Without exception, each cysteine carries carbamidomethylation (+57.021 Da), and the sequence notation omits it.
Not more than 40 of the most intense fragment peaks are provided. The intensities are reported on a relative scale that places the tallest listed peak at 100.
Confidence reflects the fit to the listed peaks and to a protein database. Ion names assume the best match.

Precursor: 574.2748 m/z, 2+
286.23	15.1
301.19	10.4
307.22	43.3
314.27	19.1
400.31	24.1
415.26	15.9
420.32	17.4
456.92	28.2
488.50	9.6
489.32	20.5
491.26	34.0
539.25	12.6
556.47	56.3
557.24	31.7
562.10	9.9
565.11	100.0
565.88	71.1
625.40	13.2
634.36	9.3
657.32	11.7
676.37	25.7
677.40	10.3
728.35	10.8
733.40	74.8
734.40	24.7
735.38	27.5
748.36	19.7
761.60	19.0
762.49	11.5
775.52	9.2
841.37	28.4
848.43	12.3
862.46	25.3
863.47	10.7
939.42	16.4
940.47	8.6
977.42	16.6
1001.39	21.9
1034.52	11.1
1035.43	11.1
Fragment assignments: y2 +CK (307.22) | y3 +I (420.32) | y4 +A (491.26) | y6 +GQ (676.37) | y7 +G (733.40) | y8 +E (862.46) | y9 +D (977.42) | y9++ (489.32) | y10 +G (1034.52) | b3 +LGD (286.23) | b4 +E (415.26) | b7 +GGQ (657.32) | b8 +A (728.35) | b9 +I (841.37) | b10 +C (1001.39) | parent-H2O++ (565.11) | y6 isotope (677.40) | y7 isotope (734.40) | y8 isotope (863.47)
Best match: LGDEGGQAICK
Estimated confidence: near certain, 99%
PTMs: only the fixed ones
Calculated mass: 1146.5339 Da
Mass error: +1.0 ppm
Intensity explained: 55%
Measured neutral mass: 1146.535 Da
Residues the ladder does not order: G6-Q7

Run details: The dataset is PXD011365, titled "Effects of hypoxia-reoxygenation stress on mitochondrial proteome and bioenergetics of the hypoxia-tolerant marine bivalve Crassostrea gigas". The sample derives from Magallana gigas. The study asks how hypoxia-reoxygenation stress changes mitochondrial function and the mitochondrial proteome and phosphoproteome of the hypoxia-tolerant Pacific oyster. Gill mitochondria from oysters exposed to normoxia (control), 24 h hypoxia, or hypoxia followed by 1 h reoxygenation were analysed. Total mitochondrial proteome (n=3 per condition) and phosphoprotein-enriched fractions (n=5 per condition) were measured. Sample details: material: gill mitochondria; extract: phosphoprotein-enriched mitochondrial proteins. The digest was prepared with trypsin. The fragment scans are low resolution (about ±0.5 m/z).